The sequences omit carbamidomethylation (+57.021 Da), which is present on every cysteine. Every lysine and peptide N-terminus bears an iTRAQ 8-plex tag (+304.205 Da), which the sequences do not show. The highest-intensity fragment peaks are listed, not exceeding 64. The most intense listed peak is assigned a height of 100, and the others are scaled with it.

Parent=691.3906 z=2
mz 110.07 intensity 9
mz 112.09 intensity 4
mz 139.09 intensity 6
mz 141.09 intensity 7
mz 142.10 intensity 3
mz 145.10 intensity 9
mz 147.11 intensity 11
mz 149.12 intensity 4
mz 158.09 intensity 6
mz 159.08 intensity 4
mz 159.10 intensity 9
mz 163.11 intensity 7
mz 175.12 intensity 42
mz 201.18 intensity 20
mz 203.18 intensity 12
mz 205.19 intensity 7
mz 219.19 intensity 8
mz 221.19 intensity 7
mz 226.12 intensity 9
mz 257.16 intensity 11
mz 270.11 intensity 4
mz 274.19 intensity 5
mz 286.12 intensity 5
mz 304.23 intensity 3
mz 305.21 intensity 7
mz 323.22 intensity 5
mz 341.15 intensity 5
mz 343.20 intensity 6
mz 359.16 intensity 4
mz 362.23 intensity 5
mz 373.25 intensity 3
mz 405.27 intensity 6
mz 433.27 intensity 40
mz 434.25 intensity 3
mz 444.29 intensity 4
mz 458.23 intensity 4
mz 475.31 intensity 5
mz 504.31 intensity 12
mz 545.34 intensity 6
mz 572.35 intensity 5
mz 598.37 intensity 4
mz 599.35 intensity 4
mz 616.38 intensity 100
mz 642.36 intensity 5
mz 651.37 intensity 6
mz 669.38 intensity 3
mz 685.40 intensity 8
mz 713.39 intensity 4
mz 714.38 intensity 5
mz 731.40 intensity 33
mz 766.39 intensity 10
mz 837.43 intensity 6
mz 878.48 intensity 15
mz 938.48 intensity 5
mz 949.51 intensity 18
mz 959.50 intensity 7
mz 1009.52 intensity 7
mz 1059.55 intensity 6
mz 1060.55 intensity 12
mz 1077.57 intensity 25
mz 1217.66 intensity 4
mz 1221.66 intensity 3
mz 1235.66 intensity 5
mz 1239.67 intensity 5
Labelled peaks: [(112.09, "imm. R-NH3"), (158.09, "y_1-NH3"), (175.12, "y_1"), (257.16, "y_2-NH3"), (274.19, "y_2"), (305.21, "cleaved tag"), (343.20, "ATAV internal"), (359.16, "N[Deamidated]ATA internal"), (373.25, "y_3"), (405.27, "a_1"), (433.27, "b_1"), (444.29, "y_4"), (504.31, "b_2"), (545.34, "y_5"), (598.37, "y_6-H2O"), (599.35, "y_6-NH3"), (616.38, "y_6"), (651.37, "b_3"), (713.39, "y_7-H2O"), (714.38, "y_7-NH3"), (731.40, "y_7"), (766.39, "b_4"), (837.43, "b_5"), (878.48, "y_8"), (938.48, "b_6"), (949.51, "y_9"), (1009.52, "b_7")]
Peptide: QAFN[Deamidated]ATAVVR (confidence 99%)
Molecular formula: C54[13C]7H100N17[15N]O18 | Theoretical neutral mass: 1380.7668 Da | Mass error: -0.1 ppm | Backbone bonds with an ion: 9 of 9 | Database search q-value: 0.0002 | Measured neutral mass: 1380.767 Da

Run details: Sampled organism(s): Capra hircus. Proteolytic enzyme: trypsin. Data acquired on Q Exactive HF.